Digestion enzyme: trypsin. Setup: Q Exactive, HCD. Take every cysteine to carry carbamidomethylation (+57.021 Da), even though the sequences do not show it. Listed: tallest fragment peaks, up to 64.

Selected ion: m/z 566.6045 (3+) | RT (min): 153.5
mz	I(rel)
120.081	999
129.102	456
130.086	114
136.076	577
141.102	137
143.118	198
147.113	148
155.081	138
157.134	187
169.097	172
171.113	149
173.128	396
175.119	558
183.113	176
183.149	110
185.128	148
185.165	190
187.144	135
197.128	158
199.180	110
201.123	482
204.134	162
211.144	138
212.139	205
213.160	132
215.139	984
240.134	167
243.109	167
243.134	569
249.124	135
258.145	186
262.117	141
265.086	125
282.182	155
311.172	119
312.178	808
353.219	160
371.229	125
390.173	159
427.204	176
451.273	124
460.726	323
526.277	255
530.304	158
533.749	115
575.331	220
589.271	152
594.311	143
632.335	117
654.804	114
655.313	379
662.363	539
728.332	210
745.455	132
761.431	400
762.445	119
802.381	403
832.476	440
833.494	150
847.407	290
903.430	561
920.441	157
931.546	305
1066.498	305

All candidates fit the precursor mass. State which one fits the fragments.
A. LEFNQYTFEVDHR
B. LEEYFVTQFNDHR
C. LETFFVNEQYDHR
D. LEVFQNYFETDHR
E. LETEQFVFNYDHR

A

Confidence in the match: 99%
Explained peaks:
120.081 Imm-F
215.139 a2
312.178 y2
136.076 Imm-Y
243.134 b2
903.430 y7
175.119 y1
802.381 y6
655.313 y5
1066.498 y8
526.277 y4
728.332 y11^2+
427.204 y3
243.109 int NQ
589.271 y9-NH3^2+
262.117 int FN
249.124 int TF
533.749 y8^2+
654.804 y10^2+